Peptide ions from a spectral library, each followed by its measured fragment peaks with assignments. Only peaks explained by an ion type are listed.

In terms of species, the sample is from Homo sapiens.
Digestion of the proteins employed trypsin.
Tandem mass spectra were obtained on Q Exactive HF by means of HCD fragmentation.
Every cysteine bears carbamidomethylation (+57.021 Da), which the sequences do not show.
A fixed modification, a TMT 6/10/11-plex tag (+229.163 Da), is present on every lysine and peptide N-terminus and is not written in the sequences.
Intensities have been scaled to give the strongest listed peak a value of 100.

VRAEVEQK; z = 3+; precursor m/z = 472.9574
112.087, int 5 Imm-R-NH3
230.170, int 100 intact tag
243.174, int 7 b2^2+
301.244, int 5 a1
329.239, int 7 b1
343.213, int 12 b4^2+
376.276, int 46 y1
457.269, int 7 b6^2+
468.313, int 14 b2-NH3
487.308, int 14 y2-NH3
504.334, int 15 y2
539.350, int 16 b3-NH3
615.366, int 7 y3-H2O
633.377, int 11 y3
668.393, int 33 b4-NH3
685.419, int 8 b4
732.445, int 6 y4
767.460, int 7 b5-NH3
885.535, int 6 a6
896.504, int 6 b6-NH3
913.530, int 8 b6
Estimated confidence: secure, 99%

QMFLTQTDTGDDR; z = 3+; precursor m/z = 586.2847
112.087, int 7 Imm-R-NH3
120.081, int 57 Imm-F
158.092, int 12 y1-NH3
175.119, int 54 y1
189.087, int 4 internal TD-CO
197.128, int 3 internal LT-H2O
199.071, int 3 internal TD-H2O
212.103, int 6 internal TQ-H2O
215.139, int 3 internal LT
217.082, int 5 internal TD
230.114, int 11 internal TQ
230.170, int 23 intact tag
256.092, int 3 internal DTG-H2O
273.119, int 9 y2-NH3
274.103, int 3 internal DTG
290.146, int 67 y2
330.234, int 11 a1
358.228, int 69 b1
388.146, int 4 y3-NH3
405.172, int 3 y3
445.167, int 4 y4-NH3
461.274, int 13 a2
462.194, int 11 y4
489.269, int 100 b2
546.216, int 4 y5-NH3
563.242, int 42 y5
608.343, int 27 a3
636.338, int 81 b3
660.257, int 4 y6-H2O
678.269, int 15 y6
721.427, int 8 a4
749.422, int 21 b4
761.306, int 3 y7-H2O
779.316, int 17 y7
832.459, int 9 b5-H2O
850.470, int 3 b5
890.346, int 5 y8-NH3
907.374, int 3 y8
Estimated confidence: secure, 99%

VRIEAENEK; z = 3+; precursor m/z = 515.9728
230.170, int 100 intact tag
243.173, int 19 b2^2+
301.243, int 8 a1
329.238, int 12 b1
364.237, int 19 b4^2+
376.275, int 54 y1
399.756, int 6 b5^2+
464.276, int 15 b6^2+
468.313, int 42 b2-NH3
487.308, int 10 y2-H2O
505.318, int 21 y2
521.298, int 8 b7^2+
581.397, int 31 b3-NH3
585.821, int 7 b8^2+
602.333, int 6 y3-NH3
619.361, int 29 y3
710.439, int 43 b4-NH3
727.465, int 12 b4
748.404, int 8 y4
781.477, int 17 b5-NH3
819.440, int 11 y5
899.553, int 9 a6
910.518, int 9 b6-NH3
927.545, int 11 b6
1041.588, int 9 b7
Estimated confidence: secure, 99%

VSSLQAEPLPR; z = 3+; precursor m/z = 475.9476
112.087, int 3 Imm-R-NH3
158.092, int 9 y1-NH3
173.092, int 4 internal AE-CO
175.119, int 26 y1
183.077, int 4 internal AE-H2O
183.149, int 16 internal PL-CO
201.087, int 6 internal AE
211.144, int 9 internal PL
230.170, int 28 intact tag
241.658, int 5 y4^2+
254.161, int 4 y2-H2O
255.145, int 57 y2-NH3
272.172, int 41 y2
298.140, int 3 internal AEP
301.244, int 12 a1
329.238, int 19 b1
368.229, int 4 y3-NH3
385.256, int 6 y3
388.276, int 3 a2
398.260, int 6 b2-H2O
416.271, int 28 b2
465.282, int 4 y4-NH3
482.309, int 98 y4
485.292, int 42 b3-H2O
503.303, int 100 b3
588.392, int 19 a4
593.341, int 7 y5-H2O
598.377, int 7 b4-H2O
611.351, int 6 y5
616.387, int 39 b4
682.388, int 19 y6
716.450, int 5 a5
744.445, int 19 b5
793.419, int 4 y7-NH3
810.446, int 3 y7
Estimated confidence: secure, 99%

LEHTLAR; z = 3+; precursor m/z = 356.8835
110.072, int 100 Imm-H
112.087, int 3 Imm-R-NH3
157.134, int 3 internal LA-CO
158.092, int 10 y1-NH3
175.119, int 31 y1
185.128, int 3 internal LA
187.144, int 11 internal TL-CO
197.128, int 2 internal TL-H2O
215.139, int 5 internal TL
221.103, int 4 internal HT-H2O
229.130, int 11 y2-NH3
230.170, int 34 intact tag
239.114, int 2 internal HT
246.156, int 12 y2
249.098, int 2 internal EH-H2O
267.109, int 3 internal EH
290.172, int 5 y5-H2O^2+
305.181, int 4 b3^2+
315.259, int 16 a1
342.214, int 3 y3-NH3
343.254, int 29 b1
346.700, int 3 b4-H2O^2+
350.880, int 4 parent-H2O^3+
359.240, int 15 y3
442.277, int 3 y4-H2O
444.302, int 19 a2
460.288, int 17 y4
472.297, int 43 b2
579.336, int 4 y5-H2O
581.361, int 2 a3
609.356, int 2 b3
708.379, int 2 y6-H2O
Estimated confidence: secure, 99%